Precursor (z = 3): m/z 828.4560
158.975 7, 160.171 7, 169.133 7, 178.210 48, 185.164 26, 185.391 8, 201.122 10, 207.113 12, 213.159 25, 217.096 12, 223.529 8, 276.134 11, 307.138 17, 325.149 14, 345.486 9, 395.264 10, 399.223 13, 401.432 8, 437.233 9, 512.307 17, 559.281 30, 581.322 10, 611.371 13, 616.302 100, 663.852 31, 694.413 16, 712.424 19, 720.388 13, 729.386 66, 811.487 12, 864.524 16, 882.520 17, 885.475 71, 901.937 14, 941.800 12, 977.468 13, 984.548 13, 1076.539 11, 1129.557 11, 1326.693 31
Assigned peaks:
y6 559.281
y7 +G 616.302
y8 +L 729.386
y10 +GV 885.475
y11 +V 984.548
y15 1326.693
y15(2+) 663.852
b2 +LV 213.159
b5 +LAD 512.307
b6 +V 611.371
b7 +T 712.424
b8 +V 811.487
b9 +A 882.520
b7-H2O 694.413
a2 185.164
int. VT 201.122
int. FQ 276.134
int. VLAD 399.223
Candidate peptides:
- LVLADVTVAFQPGSTVGVLGPNGSGK | 0.90
Modified residues: none
Calculated monoisotopic mass: 2482.3431 Da
Intensity explained: 65%
Cleavages seen: 12 of 25
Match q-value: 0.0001
Source protein: ABC transporter, ATP-binding protein (MSMEG_4557, A0R0Z1)
Protein's organism: Mycolicibacterium smegmatis
Measured neutral mass: 2482.346 Da

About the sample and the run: Sample organism: Mycolicibacterium smegmatis. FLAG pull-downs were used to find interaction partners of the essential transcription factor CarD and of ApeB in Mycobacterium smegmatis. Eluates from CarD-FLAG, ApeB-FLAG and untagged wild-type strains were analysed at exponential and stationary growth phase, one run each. Experimental condition: material: cells; genotype: ApeB-FLAG; treatment: anhydrotetracycline induction; dose: 10 ng/mL anhydrotetracycline; time: stationary phase (24 h); medium: Middlebrook 7H9 with 0.2% glycerol and 0.05% Tween 80; extract: anti-FLAG immunoprecipitation eluate. The proteins were cleaved with trypsin. Instrument used: Orbitrap Fusion Lumos. Fragmentation used: HCD.